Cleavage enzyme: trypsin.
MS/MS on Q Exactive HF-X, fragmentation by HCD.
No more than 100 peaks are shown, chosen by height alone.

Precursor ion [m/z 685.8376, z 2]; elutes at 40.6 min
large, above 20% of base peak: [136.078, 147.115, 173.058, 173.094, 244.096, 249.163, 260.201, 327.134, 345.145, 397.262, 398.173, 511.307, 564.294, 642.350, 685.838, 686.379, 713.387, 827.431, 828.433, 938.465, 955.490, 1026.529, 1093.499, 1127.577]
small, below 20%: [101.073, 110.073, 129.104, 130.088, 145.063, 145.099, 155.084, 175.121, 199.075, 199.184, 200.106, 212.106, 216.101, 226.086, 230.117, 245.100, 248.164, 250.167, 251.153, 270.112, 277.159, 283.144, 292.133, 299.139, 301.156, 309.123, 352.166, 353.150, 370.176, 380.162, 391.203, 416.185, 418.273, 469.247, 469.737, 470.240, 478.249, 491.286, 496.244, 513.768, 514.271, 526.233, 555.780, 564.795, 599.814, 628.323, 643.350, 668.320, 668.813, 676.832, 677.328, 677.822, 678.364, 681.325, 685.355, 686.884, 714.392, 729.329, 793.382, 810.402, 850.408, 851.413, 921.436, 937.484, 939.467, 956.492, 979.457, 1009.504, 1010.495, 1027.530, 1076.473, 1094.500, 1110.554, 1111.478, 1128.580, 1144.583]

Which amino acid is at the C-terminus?
K (lysine).

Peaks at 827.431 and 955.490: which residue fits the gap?
The step is 128.059; glutamine (Q) has residue mass 128.059 and matches it.

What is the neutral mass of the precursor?
Take the m/z, subtract 1.00728, multiply what remains by 2, and you get 1369.661 Da.

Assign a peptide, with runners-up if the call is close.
{"DGATAQNAMNHIK": "high, 99%"}

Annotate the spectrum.
244.096	b3
827.431	y7
173.058	b2
1026.529	y9
327.134	b4-H2O
955.490	y8
398.173	b5-H2O
345.145	b4
685.838	parent++
938.465	y8-NH3
147.115	y1
713.387	y6
564.294	y10++
642.350	y5
397.262	y3
1127.577	y10
260.201	y2
511.307	y4
828.433	y7 M+1
173.094	AT internal
677.328	parent-NH3++
1027.530	y9 M+1
469.737	y8-NH3++
956.492	y8 M+1
216.101	a3
676.832	parent-H2O++
513.768	y9++
130.088	y1-NH3
810.402	y7-NH3
416.185	b5
564.795	y10++ M+1
1009.504	y9-NH3
939.467	y8-NH3 M+1
129.104	y1-H2O
145.099	AT-CO internal
555.780	y10-NH3++
101.073	imm(Q)
1128.580	y10 M+1
478.249	y8++
301.156	TAQ internal
200.106	AQ internal
714.392	y6 M+1
526.233	b6-H2O
212.106	GAT-H2O internal
1110.554	y10-NH3
1111.478	b11
226.086	b3-H2O
145.063	a2
283.144	TAQ-H2O internal
628.323	y12++
599.814	y11++
155.084	AT-H2O internal
245.100	b3 M+1
496.244	MNHI internal
514.271	y9++ M+1
251.153	HI internal
643.350	y5 M+1
230.117	GAT internal
729.329	b8
110.073	imm(H)
470.240	y8-NH3++ M+1